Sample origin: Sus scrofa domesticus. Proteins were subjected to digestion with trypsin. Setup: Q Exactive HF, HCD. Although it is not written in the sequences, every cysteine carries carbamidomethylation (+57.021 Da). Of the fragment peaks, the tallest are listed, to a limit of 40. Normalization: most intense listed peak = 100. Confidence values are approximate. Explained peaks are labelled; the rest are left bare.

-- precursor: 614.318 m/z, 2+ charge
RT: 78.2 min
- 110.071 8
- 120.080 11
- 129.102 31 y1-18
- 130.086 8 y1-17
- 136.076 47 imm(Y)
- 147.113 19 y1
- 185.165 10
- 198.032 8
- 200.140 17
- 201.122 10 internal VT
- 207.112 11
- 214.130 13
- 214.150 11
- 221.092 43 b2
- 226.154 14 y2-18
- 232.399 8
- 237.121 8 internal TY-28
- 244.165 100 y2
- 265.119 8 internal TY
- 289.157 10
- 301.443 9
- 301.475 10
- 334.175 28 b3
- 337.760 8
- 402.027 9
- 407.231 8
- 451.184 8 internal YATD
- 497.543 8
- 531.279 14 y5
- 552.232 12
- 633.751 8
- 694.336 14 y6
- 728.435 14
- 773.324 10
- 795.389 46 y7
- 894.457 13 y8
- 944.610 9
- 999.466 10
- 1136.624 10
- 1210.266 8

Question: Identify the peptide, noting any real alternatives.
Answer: YGLVTYATDPK - very high

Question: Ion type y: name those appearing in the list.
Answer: y1, y2, y5, y6, y7 and y8.

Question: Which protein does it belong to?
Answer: Complement factor B (CFB, Q03710), residues 309 to 319 (shared; other genes: 11).

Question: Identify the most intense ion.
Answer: That peak, m/z 244.165, is y2: the last 2 residues (PK), charge 1+.

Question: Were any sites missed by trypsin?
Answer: None present.